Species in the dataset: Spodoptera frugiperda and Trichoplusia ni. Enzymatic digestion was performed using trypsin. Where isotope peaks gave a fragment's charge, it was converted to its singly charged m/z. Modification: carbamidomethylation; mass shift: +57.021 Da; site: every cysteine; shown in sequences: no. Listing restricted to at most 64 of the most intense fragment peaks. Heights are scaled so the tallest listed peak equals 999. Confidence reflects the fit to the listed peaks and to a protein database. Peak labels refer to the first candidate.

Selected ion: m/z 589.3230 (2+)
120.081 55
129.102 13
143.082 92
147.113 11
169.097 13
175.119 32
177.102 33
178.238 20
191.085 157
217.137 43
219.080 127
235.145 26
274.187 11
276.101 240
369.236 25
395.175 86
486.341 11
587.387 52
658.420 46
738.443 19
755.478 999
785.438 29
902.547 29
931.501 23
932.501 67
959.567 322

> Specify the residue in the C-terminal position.
The residue is arginine (R).

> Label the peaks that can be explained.
ion	m/z
y1	175.119
y2	274.187
y4	486.341
y5	587.387
y6	658.420
y7	755.478
y8	902.547
y9	959.567
b2	219.080
b3	276.101
y7-NH3	738.443
y7-H2O++	369.236
a2	191.085
internal-PA	169.097
immonium F	120.081

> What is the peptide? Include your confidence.
SMGFPATVLVR
Probability correct: 0.99
Other possibilities: nothing close

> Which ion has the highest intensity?
m/z 755.478 is labelled y7, which refers to the last 7 residues (PATVLVR), charge 1+.

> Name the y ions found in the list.
y1, y2, y4, y5, y6, y7, y8 and y9.

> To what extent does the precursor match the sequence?
theoretical_mz=589.3235; error=-0.9 ppm.

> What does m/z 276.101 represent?
Identity of m/z 276.101: b3 - the first 3 residues (SMG), charge 1+.